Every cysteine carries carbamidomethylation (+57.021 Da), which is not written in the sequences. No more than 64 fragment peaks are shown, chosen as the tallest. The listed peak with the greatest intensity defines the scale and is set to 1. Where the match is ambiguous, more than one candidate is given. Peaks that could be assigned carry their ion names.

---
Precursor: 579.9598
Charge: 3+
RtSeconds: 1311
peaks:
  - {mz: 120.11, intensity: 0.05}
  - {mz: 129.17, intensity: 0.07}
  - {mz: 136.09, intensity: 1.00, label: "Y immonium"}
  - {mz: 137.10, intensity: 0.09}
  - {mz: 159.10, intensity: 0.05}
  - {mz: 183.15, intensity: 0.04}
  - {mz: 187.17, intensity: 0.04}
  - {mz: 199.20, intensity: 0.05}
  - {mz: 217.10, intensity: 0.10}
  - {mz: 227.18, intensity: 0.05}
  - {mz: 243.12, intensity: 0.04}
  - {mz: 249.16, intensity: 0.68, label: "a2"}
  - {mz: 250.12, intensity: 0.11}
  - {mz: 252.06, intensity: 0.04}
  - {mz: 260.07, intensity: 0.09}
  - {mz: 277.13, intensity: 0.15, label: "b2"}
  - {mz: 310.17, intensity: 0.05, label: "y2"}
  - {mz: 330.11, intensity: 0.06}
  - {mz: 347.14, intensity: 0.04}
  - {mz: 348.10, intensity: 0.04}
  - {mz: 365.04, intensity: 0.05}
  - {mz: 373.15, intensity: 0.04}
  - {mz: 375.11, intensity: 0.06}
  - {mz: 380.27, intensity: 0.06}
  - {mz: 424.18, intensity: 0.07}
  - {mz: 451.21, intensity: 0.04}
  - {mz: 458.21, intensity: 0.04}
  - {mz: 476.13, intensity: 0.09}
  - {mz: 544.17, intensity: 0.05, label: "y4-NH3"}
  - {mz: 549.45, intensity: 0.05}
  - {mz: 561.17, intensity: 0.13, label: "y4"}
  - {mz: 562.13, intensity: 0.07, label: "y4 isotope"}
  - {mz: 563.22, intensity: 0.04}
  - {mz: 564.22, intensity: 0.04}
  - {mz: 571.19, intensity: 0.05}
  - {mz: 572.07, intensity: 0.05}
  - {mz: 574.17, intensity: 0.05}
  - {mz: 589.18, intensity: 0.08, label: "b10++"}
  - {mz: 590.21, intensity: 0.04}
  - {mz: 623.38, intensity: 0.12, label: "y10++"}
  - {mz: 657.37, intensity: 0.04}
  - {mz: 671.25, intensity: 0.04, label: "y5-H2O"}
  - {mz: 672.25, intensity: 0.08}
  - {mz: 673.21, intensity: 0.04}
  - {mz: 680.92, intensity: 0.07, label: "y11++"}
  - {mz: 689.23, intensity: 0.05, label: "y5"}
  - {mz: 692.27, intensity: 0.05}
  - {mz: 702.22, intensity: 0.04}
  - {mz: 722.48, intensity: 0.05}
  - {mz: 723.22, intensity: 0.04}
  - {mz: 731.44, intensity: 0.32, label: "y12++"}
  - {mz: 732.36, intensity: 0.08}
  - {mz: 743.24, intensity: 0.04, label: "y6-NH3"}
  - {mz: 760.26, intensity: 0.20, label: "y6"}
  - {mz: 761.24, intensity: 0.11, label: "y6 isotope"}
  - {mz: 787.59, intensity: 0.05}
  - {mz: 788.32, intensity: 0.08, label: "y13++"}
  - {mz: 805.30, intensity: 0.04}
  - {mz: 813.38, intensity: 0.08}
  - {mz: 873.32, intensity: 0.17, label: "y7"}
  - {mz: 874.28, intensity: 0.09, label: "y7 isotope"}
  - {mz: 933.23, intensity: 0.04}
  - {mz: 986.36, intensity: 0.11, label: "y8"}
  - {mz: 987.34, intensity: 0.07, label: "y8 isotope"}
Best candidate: YLTDMQLLAQHNKY
Confidence: 99%
Modified residues: none
Chemical formula: C78H120N20O23S
Monoisotopic mass: 1736.8556 Da
Intensity explained: 61%
Bonds covered: 10 of 13
Protein: Transcription factor Adf-1 (Adf1, P05552)
Species: Drosophila melanogaster
Order taken from the database: M5-Q6, H11-N12, K13-Y14

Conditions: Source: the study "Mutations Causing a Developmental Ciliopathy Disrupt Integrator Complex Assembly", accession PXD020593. Organisms in this study: Drosophila melanogaster and Homo sapiens. Enzyme used for proteolysis: trypsin. For these measurements the instrument was Orbitrap Fusion. Fragment m/z values are accurate only to about 0.5.